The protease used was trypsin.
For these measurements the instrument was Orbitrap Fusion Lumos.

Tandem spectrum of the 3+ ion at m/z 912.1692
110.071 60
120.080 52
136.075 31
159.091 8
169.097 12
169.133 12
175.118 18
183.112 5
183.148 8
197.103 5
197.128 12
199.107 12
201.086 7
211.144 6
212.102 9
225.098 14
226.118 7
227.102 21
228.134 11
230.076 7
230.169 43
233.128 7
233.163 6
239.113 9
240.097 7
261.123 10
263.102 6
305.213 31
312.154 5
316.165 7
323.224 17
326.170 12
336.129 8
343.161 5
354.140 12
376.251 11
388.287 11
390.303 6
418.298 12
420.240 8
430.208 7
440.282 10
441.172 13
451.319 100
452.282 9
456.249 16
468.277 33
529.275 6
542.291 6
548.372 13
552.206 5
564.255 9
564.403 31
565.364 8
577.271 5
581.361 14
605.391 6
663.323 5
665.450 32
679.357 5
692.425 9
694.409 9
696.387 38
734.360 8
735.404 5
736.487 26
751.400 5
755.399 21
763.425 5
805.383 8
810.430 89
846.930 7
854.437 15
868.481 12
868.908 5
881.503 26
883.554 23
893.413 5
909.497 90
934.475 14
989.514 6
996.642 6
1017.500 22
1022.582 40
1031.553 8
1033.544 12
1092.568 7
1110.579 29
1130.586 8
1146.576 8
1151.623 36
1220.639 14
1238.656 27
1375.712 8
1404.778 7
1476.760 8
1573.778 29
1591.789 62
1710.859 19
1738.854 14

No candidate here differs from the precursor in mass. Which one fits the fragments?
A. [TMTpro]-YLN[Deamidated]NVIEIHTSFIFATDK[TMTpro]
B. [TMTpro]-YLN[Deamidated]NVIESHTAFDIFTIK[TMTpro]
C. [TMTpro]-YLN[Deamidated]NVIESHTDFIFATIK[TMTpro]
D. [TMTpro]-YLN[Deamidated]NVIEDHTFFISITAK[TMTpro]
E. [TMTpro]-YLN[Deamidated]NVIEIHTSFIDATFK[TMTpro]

C: [TMTpro]-YLN[Deamidated]NVIESHTDFIFATIK[TMTpro].

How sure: 0.98
Identified fragments: 451.319 (y1 +K[TMTpro]), 564.403 (y2 +I), 665.450 (y3 +T), 736.487 (y4 +A), 883.554 (y5 +F), 996.642 (y6 +I), 468.277 (b1 +[TMTpro]-Y), 581.361 (b2 +L), 696.387 (b3 +N[Deamidated]), 810.430 (b4 +N), 909.497 (b5 +V), 1022.582 (b6 +I), 1151.623 (b7 +E), 1238.656 (b8 +S), 1375.712 (b9 +H), 1476.760 (b10 +T), 1591.789 (b11 +D), 1738.854 (b12 +F), 679.357 (b3-NH3), 1220.639 (b8-H2O), 1573.778 (b11-H2O), 440.282 (a1), 881.503 (a5), 1710.859 (a12), 197.103 (int(SH-CO)), 225.098 (int(SH)), 230.076 (int(N[Deamidated]N)), 239.113 (int(HT)), 263.102 (int(DF)), 336.129 (int(ESH-H2O)), 343.161 (int(LN[Deamidated]N)), 354.140 (int(ESH)), 441.172 (int(SHTD)), 110.071 (immonium H), 120.080 (immonium F), 136.075 (immonium Y), 305.213 (intact tag)